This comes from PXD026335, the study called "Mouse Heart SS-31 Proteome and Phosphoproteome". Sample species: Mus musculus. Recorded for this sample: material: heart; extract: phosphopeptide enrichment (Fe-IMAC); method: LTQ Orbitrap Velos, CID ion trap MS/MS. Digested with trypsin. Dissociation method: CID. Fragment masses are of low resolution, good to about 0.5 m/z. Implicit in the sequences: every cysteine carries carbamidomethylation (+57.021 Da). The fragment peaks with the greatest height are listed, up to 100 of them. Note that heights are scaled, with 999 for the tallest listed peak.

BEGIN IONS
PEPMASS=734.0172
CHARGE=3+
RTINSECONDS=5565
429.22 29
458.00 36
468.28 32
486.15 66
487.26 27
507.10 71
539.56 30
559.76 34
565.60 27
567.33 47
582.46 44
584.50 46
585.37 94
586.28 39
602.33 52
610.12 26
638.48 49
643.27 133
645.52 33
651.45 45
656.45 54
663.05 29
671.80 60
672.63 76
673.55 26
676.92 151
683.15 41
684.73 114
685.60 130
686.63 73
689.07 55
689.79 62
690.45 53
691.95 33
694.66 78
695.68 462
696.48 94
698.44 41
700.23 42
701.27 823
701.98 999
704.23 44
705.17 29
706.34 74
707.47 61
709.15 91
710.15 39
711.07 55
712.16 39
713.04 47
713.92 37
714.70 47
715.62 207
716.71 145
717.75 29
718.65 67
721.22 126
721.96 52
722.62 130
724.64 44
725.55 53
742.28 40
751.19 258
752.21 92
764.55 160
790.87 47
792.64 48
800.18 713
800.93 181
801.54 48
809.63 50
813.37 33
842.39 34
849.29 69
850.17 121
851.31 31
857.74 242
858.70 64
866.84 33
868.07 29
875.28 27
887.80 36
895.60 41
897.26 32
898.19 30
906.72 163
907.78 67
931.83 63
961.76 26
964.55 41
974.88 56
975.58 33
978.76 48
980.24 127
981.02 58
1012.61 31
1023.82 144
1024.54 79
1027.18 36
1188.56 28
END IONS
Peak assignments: 1012.61: y9 | 721.22: y13(2+) | 764.55: y14(2+) | 800.18: y15(2+) | 906.72: y17(2+) | 980.24: y18(2+) | 1023.82: y19(2+) | 602.33: b6 | 1188.56: b12 | 715.62: y14-98(2+) | 751.19: y15-98(2+) | 857.74: y17-98(2+) | 709.15: y6 or y20-18(3+) | 701.27: prec-98(3+)
Peptide: GPSFNVASPESDFGVS(+79.97)LKGPK (confidence 0.98)
Mods: phosphorylation on S16
Molecular formula: C95H147N24O34P
Calculated mass: 2199.0249 Da
Mass error: +2.2 ppm
Matched intensity: 34%
Observed mass: 2199.030 Da